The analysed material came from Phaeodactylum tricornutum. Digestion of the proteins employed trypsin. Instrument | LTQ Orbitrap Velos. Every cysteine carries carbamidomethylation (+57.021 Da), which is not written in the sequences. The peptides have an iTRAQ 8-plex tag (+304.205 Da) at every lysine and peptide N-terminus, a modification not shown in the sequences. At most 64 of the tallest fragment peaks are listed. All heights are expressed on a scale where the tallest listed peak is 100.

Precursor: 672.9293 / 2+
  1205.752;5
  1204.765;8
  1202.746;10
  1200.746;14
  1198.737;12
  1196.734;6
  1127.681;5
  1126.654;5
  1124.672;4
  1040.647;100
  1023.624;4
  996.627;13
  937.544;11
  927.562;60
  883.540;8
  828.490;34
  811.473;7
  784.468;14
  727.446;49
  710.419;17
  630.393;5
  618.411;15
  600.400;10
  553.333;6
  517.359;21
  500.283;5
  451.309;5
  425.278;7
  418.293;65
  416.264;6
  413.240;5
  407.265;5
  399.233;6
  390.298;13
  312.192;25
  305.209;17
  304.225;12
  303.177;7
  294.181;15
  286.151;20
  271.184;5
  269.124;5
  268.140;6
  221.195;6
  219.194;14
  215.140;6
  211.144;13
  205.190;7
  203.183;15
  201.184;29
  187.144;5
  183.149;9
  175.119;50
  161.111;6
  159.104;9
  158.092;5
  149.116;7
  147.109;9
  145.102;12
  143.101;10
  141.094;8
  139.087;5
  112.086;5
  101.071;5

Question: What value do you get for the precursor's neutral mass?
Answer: The calculation (m/z − 1.00728) × 2 returns 1343.844 Da.

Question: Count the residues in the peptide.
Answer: The peptide has 9 residues.

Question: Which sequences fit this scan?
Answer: LVTPLTLQR [0.99]

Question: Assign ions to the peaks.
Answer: 101.071 is Imm-Q, 112.086 is Imm-R-NH3, 158.092 is y1-NH3, 175.119 is y1, 183.149 is internal PL-CO, 187.144 is internal LT-CO, 211.144 is internal PL, 215.140 is internal LT, 286.151 is y2-NH3, 294.181 is internal TPL-H2O, 303.177 is y2, 312.192 is internal TPL, 390.298 is a1, 399.233 is y3-NH3, 413.240 is internal TPLT, 416.264 is y3, 418.293 is b1, 425.278 is internal PLTL, 500.283 is y4-NH3, 517.359 is b2, 553.333 is internal PLTLQ, 600.400 is b3-H2O, 618.411 is b3, 630.393 is y5, 710.419 is y6-NH3, 727.446 is y6, 811.473 is y7-NH3, 828.490 is y7, 927.562 is y8

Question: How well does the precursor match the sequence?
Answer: Referenced to the computed m/z of 672.9294, the error is -0.2 ppm.

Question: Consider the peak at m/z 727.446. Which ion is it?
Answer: mz=727.446; ion=y6; description=the last 6 residues (PLTLQR), charge 1+

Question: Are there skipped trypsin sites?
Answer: None present.

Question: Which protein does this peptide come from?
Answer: 40S ribosomal protein S6 (PHATR_18559, B5Y4X4), residues 179 to 187.